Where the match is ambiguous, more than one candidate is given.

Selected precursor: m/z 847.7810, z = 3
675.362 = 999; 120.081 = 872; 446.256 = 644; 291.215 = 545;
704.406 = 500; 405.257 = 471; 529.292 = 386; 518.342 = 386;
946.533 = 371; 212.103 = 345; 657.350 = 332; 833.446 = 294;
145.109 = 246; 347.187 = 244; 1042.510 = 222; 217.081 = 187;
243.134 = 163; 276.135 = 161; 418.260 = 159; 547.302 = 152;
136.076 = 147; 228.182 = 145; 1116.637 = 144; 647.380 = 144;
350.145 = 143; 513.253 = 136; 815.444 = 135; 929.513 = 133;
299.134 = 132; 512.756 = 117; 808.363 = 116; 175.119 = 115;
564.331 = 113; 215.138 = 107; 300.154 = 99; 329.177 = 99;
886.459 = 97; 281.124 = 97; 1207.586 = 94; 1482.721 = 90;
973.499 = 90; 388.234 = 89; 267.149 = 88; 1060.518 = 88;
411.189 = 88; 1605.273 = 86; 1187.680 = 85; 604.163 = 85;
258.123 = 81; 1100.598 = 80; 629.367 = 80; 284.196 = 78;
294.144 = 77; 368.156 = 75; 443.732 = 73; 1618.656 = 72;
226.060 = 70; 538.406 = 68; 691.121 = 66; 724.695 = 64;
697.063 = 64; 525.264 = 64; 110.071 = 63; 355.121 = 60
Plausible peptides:
- (itraq4)-MAVTQPNSSFFAGILEGELNK(itraq4) (0.99)
Modifications: an iTRAQ 4-plex tag on the N-terminus and an iTRAQ 4-plex tag on K21 | Molecular formula: C108[13C]6H181N27[15N]2O34S | Calculated mass: 2540.3188 Da | Precursor error: +0.9 ppm | Explained intensity: 79% | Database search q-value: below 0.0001 | Taxon: Mus musculus | Observed mass: 2540.321 Da | Order not fixed by the main ion series: M1-A2, P6-N7
Explained peaks:
675.362 = 999 <b5>; 120.081 = 872 <immonium F>; 446.256 = 644 <b3>; 291.215 = 545 <y1>;
704.406 = 500 <y5>; 405.257 = 471 <y2>; 529.292 = 386 <b4-H2O>; 518.342 = 386 <y3>;
946.533 = 371 <y7>; 212.103 = 345 <int PN>; 657.350 = 332 <b5-H2O>; 833.446 = 294 <y6>;
145.109 = 246 <cleaved tag>; 347.187 = 244 <b2>; 1042.510 = 222 <b9-H2O>; 217.081 = 187 <unknown>;
243.134 = 163 <int LE>; 276.135 = 161 <int FAG>; 418.260 = 159 <a3>; 547.302 = 152 <b4>;
136.076 = 147 <unknown>; 228.182 = 145 <unknown>; 1116.637 = 144 <y9>; 647.380 = 144 <y4>;
350.145 = 143 <unknown>; 513.253 = 136 <unknown>; 815.444 = 135 <y6-H2O>; 929.513 = 133 <y7-NH3>;
299.134 = 132 <int PNS>; 512.756 = 117 <unknown>; 808.363 = 116 <unknown>; 175.119 = 115 <unknown>;
564.331 = 113 <unknown>; 215.138 = 107 <int LE-CO>; 300.154 = 99 <int LEG>; 329.177 = 99 <b2-H2O>;
886.459 = 97 <b7>; 281.124 = 97 <int PNS-H2O>; 1207.586 = 94 <b10>; 1482.721 = 90 <b13>;
973.499 = 90 <b8>; 388.234 = 89 <y2-NH3>; 267.149 = 88 <unknown>; 1060.518 = 88 <b9>;
411.189 = 88 <unknown>; 1605.273 = 86 <unknown>; 1187.680 = 85 <y10>; 604.163 = 85 <unknown>;
258.123 = 81 <unknown>; 1100.598 = 80 <unknown>; 629.367 = 80 <y4-H2O>; 284.196 = 78 <int GIL>;
294.144 = 77 <unknown>; 368.156 = 75 <unknown>; 443.732 = 73 <unknown>; 1618.656 = 72 <unknown>;
226.060 = 70 <unknown>; 538.406 = 68 <unknown>; 691.121 = 66 <unknown>; 724.695 = 64 <unknown>;
697.063 = 64 <unknown>; 525.264 = 64 <unknown>; 110.071 = 63 <unknown>; 355.121 = 60 <unknown>

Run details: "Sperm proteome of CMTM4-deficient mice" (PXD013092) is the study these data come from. The sample was prepared from Mus musculus. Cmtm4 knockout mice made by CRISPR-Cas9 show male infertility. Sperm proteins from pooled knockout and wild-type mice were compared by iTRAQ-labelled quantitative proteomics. The sample: material: sperm; itraq mix: Cmtm4 knockout and wild type. The proteins had been digested by trypsin. Data were collected on Q Exactive.